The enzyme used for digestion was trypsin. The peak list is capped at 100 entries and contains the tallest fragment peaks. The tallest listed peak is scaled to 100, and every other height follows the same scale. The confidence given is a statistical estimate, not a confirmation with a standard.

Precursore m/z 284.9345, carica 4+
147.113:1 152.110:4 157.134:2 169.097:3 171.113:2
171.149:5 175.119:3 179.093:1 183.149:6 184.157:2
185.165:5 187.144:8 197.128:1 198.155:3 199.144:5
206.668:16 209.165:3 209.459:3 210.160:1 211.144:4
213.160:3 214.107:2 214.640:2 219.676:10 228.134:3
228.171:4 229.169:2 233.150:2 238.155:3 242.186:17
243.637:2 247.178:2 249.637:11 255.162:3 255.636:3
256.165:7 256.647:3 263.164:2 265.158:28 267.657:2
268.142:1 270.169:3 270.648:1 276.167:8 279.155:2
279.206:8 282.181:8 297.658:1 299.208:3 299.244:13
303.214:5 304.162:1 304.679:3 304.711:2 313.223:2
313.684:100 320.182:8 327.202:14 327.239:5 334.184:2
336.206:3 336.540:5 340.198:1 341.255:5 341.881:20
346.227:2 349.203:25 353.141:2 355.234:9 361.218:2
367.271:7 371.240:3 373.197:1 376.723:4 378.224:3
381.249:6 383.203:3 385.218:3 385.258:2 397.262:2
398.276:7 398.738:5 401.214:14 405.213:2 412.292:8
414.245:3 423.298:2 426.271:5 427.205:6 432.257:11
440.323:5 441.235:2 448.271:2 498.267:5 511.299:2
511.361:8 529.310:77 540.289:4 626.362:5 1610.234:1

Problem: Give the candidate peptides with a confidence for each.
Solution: IKVVAPPERK (secure, 99%)

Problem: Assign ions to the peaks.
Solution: {"y5++": 313.68, "y4": 529.31, "y4++": 265.16, "y6++": 349.20, "y9+++": 341.88, "b2": 242.19, "y3": 432.26, "b5": 511.36, "internal-KVVA": 398.28, "y7++": 398.74, "internal-VV": 199.14, "b3": 341.26, "y5": 626.36, "b4": 440.32, "internal-VV-CO": 171.15, "internal-KVV": 327.24, "y2": 303.21, "internal-KV": 228.17, "y2++": 152.11, "y5+++": 209.46, "internal-PER": 383.20, "y5-H2O++": 304.68, "y4-NH3++": 256.65, "y3-H2O": 414.25, "internal-AP": 169.10, "internal-VA": 171.11, "y4-H2O": 511.30, "y8++": 448.27, "b4-NH3": 423.30, "b6++": 304.71, "b5-H2O++": 247.18, "y6-H2O++": 340.20, "y1": 147.11}

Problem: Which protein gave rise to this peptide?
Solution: Actin (ACT1, P53476), residues 328 to 337.

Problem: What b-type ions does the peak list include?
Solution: b2, b3, b4, b5 and b6.